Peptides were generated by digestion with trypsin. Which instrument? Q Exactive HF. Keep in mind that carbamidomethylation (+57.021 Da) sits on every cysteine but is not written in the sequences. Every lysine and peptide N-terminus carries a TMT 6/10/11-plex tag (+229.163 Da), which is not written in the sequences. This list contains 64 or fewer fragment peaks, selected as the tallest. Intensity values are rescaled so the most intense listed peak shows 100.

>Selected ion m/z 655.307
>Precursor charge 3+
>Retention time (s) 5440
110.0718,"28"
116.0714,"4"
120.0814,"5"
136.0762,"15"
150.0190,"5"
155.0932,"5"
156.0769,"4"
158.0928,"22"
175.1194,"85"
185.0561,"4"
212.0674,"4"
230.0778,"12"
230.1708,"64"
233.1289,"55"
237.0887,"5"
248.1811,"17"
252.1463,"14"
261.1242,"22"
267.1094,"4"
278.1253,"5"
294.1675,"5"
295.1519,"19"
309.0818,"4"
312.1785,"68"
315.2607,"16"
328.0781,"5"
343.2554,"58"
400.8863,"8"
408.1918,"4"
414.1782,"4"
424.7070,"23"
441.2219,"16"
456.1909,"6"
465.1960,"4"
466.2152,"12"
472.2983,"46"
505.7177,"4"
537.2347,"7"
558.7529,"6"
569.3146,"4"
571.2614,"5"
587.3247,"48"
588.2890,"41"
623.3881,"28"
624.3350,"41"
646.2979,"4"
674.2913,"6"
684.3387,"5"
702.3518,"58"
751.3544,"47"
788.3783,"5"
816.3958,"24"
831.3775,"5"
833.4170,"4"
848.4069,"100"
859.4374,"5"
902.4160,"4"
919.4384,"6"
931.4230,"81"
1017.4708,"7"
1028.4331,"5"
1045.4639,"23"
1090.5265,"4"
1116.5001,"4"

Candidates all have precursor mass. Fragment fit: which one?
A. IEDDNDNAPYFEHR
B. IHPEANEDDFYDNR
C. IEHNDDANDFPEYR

Best fit: A
The counts of b and y ions that match are 16 for A, 2 for B and 3 for C.

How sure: secure
Annotated peaks: y1 (175.1194), y2 (312.1785), y3 (441.2219), y4 (588.2890), y5 (751.3544), y6 (848.4069), y6 2+ (424.7070), y7 (919.4384), b1 (343.2554), b2 (472.2983), b3 (587.3247), b4 (702.3518), b5 (816.3958), b6 (931.4230), b7 (1045.4639), b8 (1116.5001), y1-NH3 (158.0928), y2-H2O (294.1675), y2-NH3 (295.1519), y4-NH3 (571.2614), y6-NH3 (831.3775), y7-NH3 (902.4160), b3-H2O (569.3146), b4-H2O (684.3387), b7-NH3 (1028.4331), a1 (315.2607), a7 (1017.4708), int DN (230.0778), int PY-CO (233.1289), int PY (261.1242), int EH (267.1094), int PYF (408.1918), int FEH (414.1782), int PYFE (537.2347), int PYFEH (674.2913), H immonium (110.0718), F immonium (120.0814), Y immonium (136.0762), cleaved tag (230.1708)